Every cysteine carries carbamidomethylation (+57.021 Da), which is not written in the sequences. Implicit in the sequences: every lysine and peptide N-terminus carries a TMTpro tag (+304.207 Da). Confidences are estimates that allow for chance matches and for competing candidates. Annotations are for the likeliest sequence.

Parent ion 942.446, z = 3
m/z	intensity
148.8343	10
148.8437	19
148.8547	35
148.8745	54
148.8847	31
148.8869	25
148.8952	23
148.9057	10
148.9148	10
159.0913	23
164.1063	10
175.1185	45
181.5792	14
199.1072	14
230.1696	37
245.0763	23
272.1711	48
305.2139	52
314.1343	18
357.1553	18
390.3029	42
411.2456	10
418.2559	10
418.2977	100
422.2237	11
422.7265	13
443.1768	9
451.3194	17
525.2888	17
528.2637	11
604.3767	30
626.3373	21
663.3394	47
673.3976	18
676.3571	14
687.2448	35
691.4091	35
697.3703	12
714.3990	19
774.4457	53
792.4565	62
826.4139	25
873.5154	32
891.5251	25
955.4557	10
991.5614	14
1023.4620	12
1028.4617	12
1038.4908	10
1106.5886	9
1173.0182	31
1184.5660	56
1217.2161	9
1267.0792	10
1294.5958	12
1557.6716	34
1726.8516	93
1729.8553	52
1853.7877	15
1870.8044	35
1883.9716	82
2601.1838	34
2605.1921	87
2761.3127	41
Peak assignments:
ion	m/z
W immonium	159.0913
y1	175.1185
y2	272.1711
intact tag	305.2139
internal PTD	314.1343
a1	390.3029
y3-NH3	411.2456
b1	418.2977
y7++	422.2237
internal PTDE	443.1768
y4-NH3	525.2888
b2	604.3767
y5-NH3	626.3373
b3-H2O	673.3976
internal PTDEED	687.2448
b3	691.4091
y6-NH3	697.3703
y6	714.3990
b4-H2O	774.4457
b4	792.4565
y7-NH3	826.4139
b5-H2O	873.5154
b5	891.5251
y8-NH3	955.4557
y10-CH4SO	1184.5660
y13-CH4SO	1557.6716
y16-CH4SO	1870.8044
Top hit: IWSTVPTDEEDEM[+15.9949]EEATNRPR, high
PTMs: oxidation on M13
Monoisotopic mass: 2824.3146 Da
Explained intensity: 48%
Bonds covered: 9 of 20
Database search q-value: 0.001

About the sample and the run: The origin of the sample is Mus musculus. Proteolysis: trypsin. Spectrometer: Orbitrap Fusion Lumos.